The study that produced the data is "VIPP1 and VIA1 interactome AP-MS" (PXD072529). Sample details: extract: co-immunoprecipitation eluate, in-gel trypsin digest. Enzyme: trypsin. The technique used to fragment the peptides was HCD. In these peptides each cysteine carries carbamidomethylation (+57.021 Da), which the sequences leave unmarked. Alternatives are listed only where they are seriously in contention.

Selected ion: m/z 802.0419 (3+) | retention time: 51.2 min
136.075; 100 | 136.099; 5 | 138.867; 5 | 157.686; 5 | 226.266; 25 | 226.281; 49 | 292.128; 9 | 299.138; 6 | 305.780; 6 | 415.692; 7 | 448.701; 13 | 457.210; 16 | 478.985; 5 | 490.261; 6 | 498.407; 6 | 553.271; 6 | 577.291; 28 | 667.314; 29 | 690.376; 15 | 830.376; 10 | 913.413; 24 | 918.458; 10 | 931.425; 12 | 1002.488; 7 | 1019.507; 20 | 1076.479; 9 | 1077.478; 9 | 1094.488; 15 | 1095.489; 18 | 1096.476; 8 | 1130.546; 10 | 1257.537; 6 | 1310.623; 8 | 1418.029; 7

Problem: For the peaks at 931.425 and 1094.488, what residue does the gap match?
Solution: Observed 163.063, residue mass 163.063, matched to tyrosine (Y).

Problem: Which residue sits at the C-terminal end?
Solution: Lysine, K.

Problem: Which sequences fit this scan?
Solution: HSITNNYTYYQTNNLSQQSK (confidence 99%)

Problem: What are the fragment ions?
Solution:
136.075,imm Y
292.128,YQ internal
415.692,b7++
457.210,b8-H2O++
490.261,y4
553.271,b5
577.291,y5
667.314,b6
690.376,y6
830.376,b7
913.413,b8-H2O
918.458,y8
931.425,b8
1002.488,y9-NH3
1019.507,y9
1076.479,b9-H2O
1077.478,b9-H2O M+1
1094.488,b9
1095.489,b9 M+1
1130.546,y10-NH3
1310.623,y11

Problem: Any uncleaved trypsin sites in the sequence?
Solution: None were missed.

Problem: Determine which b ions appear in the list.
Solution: b5, b6, b7, b8 and b9.